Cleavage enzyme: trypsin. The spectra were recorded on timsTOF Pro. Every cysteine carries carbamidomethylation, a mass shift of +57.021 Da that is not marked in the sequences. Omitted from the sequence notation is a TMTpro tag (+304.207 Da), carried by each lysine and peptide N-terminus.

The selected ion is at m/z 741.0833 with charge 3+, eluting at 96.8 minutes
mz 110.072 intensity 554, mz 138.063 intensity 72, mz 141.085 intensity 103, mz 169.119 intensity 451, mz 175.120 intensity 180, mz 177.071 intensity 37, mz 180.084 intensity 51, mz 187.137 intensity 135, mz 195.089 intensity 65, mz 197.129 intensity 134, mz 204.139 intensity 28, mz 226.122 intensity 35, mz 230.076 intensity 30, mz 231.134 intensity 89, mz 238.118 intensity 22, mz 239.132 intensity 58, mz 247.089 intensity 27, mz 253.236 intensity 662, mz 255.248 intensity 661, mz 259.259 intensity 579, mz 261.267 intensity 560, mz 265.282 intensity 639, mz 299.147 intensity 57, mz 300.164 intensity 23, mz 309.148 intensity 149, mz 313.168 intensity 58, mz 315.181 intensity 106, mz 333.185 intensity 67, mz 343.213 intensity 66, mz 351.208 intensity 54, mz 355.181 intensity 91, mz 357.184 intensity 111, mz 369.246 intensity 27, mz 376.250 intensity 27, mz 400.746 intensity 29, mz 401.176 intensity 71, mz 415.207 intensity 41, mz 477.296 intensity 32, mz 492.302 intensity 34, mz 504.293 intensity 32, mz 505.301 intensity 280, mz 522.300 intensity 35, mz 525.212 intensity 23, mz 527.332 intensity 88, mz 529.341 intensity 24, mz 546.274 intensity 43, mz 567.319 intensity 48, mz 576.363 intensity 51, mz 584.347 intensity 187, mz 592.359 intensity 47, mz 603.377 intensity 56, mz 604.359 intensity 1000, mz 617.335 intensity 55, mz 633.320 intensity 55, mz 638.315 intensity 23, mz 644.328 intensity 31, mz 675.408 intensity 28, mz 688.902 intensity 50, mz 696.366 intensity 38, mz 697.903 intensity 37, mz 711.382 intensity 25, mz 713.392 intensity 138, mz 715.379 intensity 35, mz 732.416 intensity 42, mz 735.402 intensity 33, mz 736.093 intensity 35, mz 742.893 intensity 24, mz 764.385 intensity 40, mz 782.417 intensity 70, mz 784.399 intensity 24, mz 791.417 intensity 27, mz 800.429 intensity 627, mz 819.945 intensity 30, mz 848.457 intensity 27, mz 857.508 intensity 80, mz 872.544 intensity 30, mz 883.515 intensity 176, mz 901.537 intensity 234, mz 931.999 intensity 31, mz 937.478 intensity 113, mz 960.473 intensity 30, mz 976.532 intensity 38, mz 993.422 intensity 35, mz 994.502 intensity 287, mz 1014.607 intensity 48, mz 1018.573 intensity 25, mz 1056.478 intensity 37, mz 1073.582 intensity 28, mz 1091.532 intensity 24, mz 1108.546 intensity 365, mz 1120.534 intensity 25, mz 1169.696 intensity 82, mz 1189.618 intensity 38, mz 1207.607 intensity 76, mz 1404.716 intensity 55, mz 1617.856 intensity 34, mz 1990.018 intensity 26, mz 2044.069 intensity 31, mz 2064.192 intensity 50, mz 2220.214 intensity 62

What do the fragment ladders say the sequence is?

Converting the precursor at m/z 741.0833 (3+) to neutral mass gives 2220.228 Da.

y series, C-terminal residue first, counted from water plus a proton (19.018):
y1 175.120: +156.102 = R
y? 527.332: +352.212 = unidentified residues
y? 584.347: +57.015 = G
y? 713.392: +129.045 = E
y? 800.429: +87.037 = S
y? 937.478: +137.049 = H
y? 994.502: +57.024 = G
y? 1108.546: +114.044 = N
y? 1207.607: +99.061 = V
y? 1617.856: +410.249 = unidentified residues
Whole peptide (MH+) minus the last y ion: 603.38 = a mass that would fit L/I + W, after taking off the terminal +304.21

b ladder, starting at 1.007 for a proton, read from the N-terminus:
b1 376.250: +375.243 = A with the terminal +304.21
b2 505.301: +129.051 = E
b3 604.359: +99.058 = V
b? 901.537: +297.178 = unidentified residues
b? 1014.607: +113.070 = L/I

These singly charged ions give only part of the sequence: AEV[297.178 Da]LVNGHSEG[352.212 Da]R. Each L may be isoleucine.

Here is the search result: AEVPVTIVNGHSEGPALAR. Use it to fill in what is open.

- PVT: calculated 297.169, observed 297.178
- PALA: calculated 352.211, observed 352.212
Total: 2220.219 Da calculated, 2220.228 Da from the precursor.

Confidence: 99%
Matched peaks: 175.12 -> y1 | 527.33 -> y5 | 584.35 -> y6 | 713.39 -> y7 | 800.43 -> y8 | 937.48 -> y9 | 994.50 -> y10 | 1108.55 -> y11 | 1207.61 -> y12 | 711.38 -> y14 2+ | 1617.86 -> y16 | 376.25 -> b1 | 505.30 -> b2 | 604.36 -> b3 | 901.54 -> b6 | 1014.61 -> b7 | 932.00 -> b16 2+ | 567.32 -> y6-NH3 | 696.37 -> y7-NH3 | 782.42 -> y8-H2O | 1091.53 -> y11-NH3 | 546.27 -> y11-NH3 2+ | 1189.62 -> y12-H2O | 1404.72 -> y14-NH3 | 883.52 -> b6-H2O | 477.30 -> a2 | 576.36 -> a3 | 735.40 -> p-NH3 3+ | 195.09 -> int(GH) | 197.13 -> int(VP) | 110.07 -> Imm-H